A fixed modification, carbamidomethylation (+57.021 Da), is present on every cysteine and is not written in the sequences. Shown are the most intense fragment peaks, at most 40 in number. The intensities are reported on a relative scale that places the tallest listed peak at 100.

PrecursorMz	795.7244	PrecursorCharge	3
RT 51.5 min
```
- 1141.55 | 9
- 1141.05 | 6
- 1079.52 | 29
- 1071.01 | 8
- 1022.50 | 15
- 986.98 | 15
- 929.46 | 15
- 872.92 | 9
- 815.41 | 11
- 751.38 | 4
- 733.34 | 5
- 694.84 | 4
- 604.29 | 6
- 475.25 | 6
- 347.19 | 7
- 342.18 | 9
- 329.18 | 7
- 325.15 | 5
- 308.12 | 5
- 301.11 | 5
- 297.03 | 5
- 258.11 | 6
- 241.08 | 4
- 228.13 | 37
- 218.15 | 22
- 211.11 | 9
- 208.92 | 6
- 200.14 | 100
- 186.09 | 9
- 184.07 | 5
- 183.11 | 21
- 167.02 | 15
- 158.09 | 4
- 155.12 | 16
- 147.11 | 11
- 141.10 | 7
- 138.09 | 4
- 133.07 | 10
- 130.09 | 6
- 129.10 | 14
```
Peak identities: y_1 +K = 147.11 | y_2 +A = 218.15 | y_3 +E = 347.19 | y_4 +Q = 475.25 | y_5 +E = 604.29 | y_6 +E = 733.34 | y_11(2+) = 694.84 | y_12(2+) +L = 751.38 | y_13(2+) +Q = 815.41 | y_14(2+) +D = 872.92 | y_15(2+) +L = 929.46 | y_16(2+) +D = 986.98 | y_17(2+) +A = 1022.50 | y_18(2+) +N = 1079.52 | b_2 +NL = 228.13 | b_3 +N = 342.18 | y_1-H2O = 129.10 | y_1-NH3 = 130.09 | y_3-H2O = 329.18 | y_18-NH3(2+) = 1071.01 | b_2-NH3 = 211.11 | b_3-NH3 = 325.15 | a_2 = 200.14 | internal-NA-CO = 158.09 | internal-NA = 186.09 | internal-EQ = 258.11 | internal-NAD = 301.11
ID: NLNADLDQLREQLEEEQEAK
Posterior probability: 0.50
Lower-ranked matches: NLNADLDQIREQLEEEQEAK (0.50)
Measured neutral mass: 2384.151 Da

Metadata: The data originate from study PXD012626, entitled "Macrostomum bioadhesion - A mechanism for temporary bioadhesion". Source organism: Macrostomum lignano. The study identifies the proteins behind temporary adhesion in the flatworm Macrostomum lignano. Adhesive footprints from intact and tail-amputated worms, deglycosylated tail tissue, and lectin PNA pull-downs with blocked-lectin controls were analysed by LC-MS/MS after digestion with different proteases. Digestion protease: trypsin. Mass spectrometer: Q Exactive. Fragmentation method: HCD.